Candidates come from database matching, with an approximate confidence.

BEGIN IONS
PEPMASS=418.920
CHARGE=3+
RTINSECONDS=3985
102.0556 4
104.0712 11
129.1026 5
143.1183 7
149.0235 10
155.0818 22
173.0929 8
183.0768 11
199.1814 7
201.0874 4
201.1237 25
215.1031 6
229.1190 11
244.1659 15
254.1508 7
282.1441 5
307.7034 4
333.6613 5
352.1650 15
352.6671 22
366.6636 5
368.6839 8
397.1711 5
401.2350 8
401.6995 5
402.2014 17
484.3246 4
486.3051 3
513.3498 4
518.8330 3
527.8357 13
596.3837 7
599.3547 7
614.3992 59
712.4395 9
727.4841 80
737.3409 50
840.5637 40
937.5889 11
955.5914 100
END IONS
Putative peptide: EAVDLITRLPK
Reliability: firm
PTMs: none
Elemental formula: C56H99N15O17
Calculated mass: 1253.7343 Da
Intensity explained: 66%
Bonds covered: 7 of 10
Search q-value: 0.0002
From protein: Large ribosomal subunit protein bL27m (MRPL27, Q9P0M9)
Residues: 112-122
Species: Homo sapiens
Measured neutral mass: 1253.738 Da
Stretches of unproven order: E1-A2, R8-L9, P10-K11
Annotated peaks:
244.1659  y2
513.3498  y4
614.3992  y5
307.7034  y5++
727.4841  y6
840.5637  y7
955.5914  y8
527.8357  y9++
201.0874  b2
129.1026  y1-H2O
596.3837  y5-H2O
937.5889  y8-H2O
518.8330  y9-H2O++
183.0768  b2-H2O
282.1441  b3-H2O
397.1711  b4-H2O
102.0556  a1
173.0929  a2
201.1237  internal DL-CO
215.1031  internal VD
229.1190  internal DL
484.3246  internal LITR

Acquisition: Sample: Homo sapiens. The sample: extract: MHC class I immunoprecipitated peptides. The workflow contained no protease digestion step. Spectra were acquired on orbitrap.